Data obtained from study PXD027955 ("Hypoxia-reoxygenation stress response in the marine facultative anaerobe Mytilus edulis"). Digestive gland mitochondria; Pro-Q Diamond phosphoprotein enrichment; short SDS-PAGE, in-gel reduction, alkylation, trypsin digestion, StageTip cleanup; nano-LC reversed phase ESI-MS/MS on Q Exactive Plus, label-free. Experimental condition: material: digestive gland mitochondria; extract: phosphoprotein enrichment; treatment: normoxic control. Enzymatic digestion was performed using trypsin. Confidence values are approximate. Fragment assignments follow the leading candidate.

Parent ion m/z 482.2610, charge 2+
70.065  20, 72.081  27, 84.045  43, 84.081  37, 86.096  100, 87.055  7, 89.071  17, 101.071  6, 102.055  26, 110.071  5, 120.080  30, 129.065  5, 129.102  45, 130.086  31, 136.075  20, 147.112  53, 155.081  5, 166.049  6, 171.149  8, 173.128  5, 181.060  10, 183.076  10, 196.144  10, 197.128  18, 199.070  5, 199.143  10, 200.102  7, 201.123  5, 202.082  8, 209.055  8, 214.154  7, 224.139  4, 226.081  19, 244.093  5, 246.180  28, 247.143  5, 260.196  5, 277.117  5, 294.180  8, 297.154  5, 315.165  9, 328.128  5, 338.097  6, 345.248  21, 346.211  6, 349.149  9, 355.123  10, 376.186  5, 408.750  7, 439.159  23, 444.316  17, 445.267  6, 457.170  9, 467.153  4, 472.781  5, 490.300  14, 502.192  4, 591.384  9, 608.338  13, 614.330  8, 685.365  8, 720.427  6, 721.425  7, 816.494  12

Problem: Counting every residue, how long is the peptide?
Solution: 8 residues long.

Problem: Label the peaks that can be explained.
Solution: y1 147.112, y1-H2O 129.102, imm. E-H2O 84.045, imm. K-NH3 84.081, y1-NH3 130.086, imm. F 120.080, y2 246.180, imm. V 72.081, a1 102.055, y3 345.248, b2-H2O 226.081, y4 444.316, b3-H2O 355.123, y5 591.384, imm. N 87.055, y6 720.427, internal FVV 346.211, internal EFV 376.186, b2 244.093, b4-H2O 502.192

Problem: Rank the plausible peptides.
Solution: ENEFVVVK
Chance of being right: 99%

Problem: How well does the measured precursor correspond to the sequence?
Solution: Computed m/z 482.2609, giving +0.2 ppm error.

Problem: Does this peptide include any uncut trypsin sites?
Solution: No missed sites.

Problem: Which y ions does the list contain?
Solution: y1, y2, y3, y4, y5 and y6.

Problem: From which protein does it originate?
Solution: FERMT2 (MEDL_4522, A0A8S3PYD6), residues 281 to 288.